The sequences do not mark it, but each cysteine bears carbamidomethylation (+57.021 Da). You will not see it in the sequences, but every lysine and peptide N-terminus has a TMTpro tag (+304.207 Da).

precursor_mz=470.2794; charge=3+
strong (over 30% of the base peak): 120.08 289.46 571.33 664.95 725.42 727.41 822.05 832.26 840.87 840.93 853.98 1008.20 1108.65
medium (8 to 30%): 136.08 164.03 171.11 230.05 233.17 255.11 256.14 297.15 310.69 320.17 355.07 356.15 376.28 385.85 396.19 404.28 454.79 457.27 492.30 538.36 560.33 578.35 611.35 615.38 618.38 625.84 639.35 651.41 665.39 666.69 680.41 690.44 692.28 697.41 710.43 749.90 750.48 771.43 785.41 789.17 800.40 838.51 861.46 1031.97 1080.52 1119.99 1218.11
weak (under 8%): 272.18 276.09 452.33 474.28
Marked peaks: y3 = 474.28, y4 = 571.33, b1 = 404.28, b3 = 578.35, b4 = 725.42, b5 = 838.51, b3-H2O = 560.33, a1 = 376.28, a4 = 697.41, Imm-F = 120.08
Proposed peptide: VSSFLPWIR, fairly high
Modifications: only the fixed ones | Molecular formula: C62[13C]7H106N14[15N]2O15 | Calculated monoisotopic mass: 1407.8199 Da | Precursor mass error: -2.5 ppm | Cleavages seen: 5 of 8 | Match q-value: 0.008 | From protein: Cathepsin G (CTSG, P08311) | Location: 231-239

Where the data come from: The sample was prepared from Homo sapiens. The sample: run type: fraction series; material: spinal cord tissue; extract: high-pH reversed-phase peptide fraction; fraction: 49. enzyme=trypsin. The mass spectrometer used was Orbitrap Astral, with HCD as the fragmentation method.